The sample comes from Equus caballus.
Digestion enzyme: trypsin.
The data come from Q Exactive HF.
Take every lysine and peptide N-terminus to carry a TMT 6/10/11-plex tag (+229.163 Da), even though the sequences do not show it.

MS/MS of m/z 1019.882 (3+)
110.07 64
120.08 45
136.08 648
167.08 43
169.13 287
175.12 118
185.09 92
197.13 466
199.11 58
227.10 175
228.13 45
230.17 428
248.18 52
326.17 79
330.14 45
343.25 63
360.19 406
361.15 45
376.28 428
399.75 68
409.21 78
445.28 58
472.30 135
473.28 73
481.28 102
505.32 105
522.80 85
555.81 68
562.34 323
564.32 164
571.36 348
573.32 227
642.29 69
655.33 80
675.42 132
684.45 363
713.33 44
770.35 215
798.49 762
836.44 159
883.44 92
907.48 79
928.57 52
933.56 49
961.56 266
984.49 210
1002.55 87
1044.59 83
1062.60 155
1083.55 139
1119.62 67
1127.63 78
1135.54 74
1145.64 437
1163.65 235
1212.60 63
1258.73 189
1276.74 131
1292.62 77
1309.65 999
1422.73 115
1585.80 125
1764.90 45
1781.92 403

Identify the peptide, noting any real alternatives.
LEVLNYTTIPVYLPEVTIGAHQSDR
How sure: confident

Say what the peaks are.
imm. H = 110.07 | imm. Y = 136.08 | internal PV-CO = 169.13 | y1 = 175.12 | internal PV = 197.13 | internal PE-CO = 199.11 | internal PE = 227.10 | internal LN = 228.13 | tag ion = 230.17 | internal PEV = 326.17 | b1 = 343.25 | internal PVY = 360.19 | b2 = 472.30 | internal IPVY = 473.28 | b3 = 571.36 | y5 = 642.29 | y12 2+ = 655.33 | b4 = 684.45 | y6 = 713.33 | y7 = 770.35 | b5 = 798.49 | y8 = 883.44 | a6 = 933.56 | b6 = 961.56 | y9 = 984.49 | b7-H2O = 1044.59 | b7 = 1062.60 | y10 = 1083.55 | b8-H2O = 1145.64 | b8 = 1163.65 | y11 = 1212.60 | b9-H2O = 1258.73 | b9 = 1276.74 | y12-NH3 = 1292.62 | y12 = 1309.65 | y13 = 1422.73 | y14 = 1585.80 | y16-NH3 = 1764.90 | y16 = 1781.92

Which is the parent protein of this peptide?
NADH dehydrogenase [ubiquinone] 1 alpha subcomplex subunit 10, mitochondrial (NDUFA10, A0A9L0SF30), residues 302 to 326; it is shared, with other genes numbering 1.

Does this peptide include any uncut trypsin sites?
Zero.

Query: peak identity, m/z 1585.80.
The ion y14 gives the peak at m/z 1585.80; it corresponds to the last 14 residues (YLPEVTIGAHQSDR), charge 1+.